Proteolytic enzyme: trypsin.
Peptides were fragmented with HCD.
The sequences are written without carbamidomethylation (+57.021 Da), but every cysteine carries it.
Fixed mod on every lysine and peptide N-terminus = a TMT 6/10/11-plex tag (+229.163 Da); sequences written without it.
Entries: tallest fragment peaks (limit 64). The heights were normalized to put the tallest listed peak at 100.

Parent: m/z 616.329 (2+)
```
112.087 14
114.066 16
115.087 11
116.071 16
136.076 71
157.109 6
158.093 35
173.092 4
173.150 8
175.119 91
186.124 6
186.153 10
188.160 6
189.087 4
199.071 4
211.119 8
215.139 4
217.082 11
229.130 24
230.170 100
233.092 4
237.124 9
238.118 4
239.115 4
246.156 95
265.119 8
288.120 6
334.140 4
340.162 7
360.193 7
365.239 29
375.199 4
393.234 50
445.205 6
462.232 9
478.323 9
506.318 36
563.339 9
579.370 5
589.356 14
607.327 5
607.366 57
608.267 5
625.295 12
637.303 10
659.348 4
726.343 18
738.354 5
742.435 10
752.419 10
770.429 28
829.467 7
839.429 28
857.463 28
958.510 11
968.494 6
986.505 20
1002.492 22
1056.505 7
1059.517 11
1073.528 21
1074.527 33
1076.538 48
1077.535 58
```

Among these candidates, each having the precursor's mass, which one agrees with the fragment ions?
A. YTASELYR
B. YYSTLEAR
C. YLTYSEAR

C. b and y ions that find a matching peak: 3 for A, 7 for B and 13 for C.

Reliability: firm, 99%
Peak labels: [(230.170, "intact tag"), (246.156, "y2"), (175.119, "y1"), (136.076, "immonium Y"), (607.366, "b3"), (393.234, "b1"), (506.318, "b2"), (158.093, "y1-NH3"), (365.239, "a1"), (839.429, "y7"), (857.463, "b5"), (770.429, "b4"), (229.130, "y2-NH3"), (986.505, "b6"), (726.343, "y6"), (112.087, "immonium R-NH3"), (589.356, "b3-H2O"), (625.295, "y5"), (958.510, "a6"), (217.082, "internal-SE"), (742.435, "a4"), (752.419, "b4-H2O"), (237.124, "internal-TY-CO"), (478.323, "a2"), (462.232, "y4"), (265.119, "internal-TY"), (829.467, "a5"), (968.494, "b6-H2O"), (288.120, "internal-SEA"), (445.205, "y4-NH3"), (157.109, "y1-H2O"), (579.370, "a3"), (607.327, "precursor-H2O++"), (608.267, "y5-NH3"), (215.139, "internal-LT"), (375.199, "y3"), (199.071, "internal-SE-H2O"), (189.087, "internal-SE-CO")]